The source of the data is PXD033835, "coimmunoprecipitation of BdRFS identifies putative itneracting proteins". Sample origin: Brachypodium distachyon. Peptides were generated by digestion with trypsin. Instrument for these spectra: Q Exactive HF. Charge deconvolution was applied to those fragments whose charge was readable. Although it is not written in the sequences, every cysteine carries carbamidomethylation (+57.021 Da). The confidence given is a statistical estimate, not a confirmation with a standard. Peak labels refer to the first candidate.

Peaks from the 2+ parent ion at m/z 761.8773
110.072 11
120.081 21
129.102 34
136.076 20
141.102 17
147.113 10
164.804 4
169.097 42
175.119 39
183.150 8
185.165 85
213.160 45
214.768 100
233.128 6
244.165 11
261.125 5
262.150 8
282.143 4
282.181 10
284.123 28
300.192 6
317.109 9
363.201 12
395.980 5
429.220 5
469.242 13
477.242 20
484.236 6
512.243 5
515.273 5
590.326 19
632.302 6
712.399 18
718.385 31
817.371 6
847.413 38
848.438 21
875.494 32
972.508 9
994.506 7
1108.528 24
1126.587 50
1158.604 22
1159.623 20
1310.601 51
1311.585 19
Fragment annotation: 175.119 is y1, 262.150 is y2, 363.201 is y3, 477.242 is y4, 590.326 is y5, 718.385 is y6, 847.413 is y7, 994.506 is y8, 1108.528 is y9, 1310.601 is y11, 213.160 is b2, 300.192 is b3, 282.181 is b3-H2O, 512.243 is b5-NH3, 185.165 is a2, 317.109 is internal SDN, 120.081 is Imm-F
Assignment: VLSDNFEQLNTSR [very strong, 99%]
Elemental formula: C64H103N19O24
Theoretical neutral mass: 1521.7423 Da
Precursor mass error: -1.5 ppm
Backbone bonds with an ion: 11 of 12
Protein's organism: Brachypodium distachyon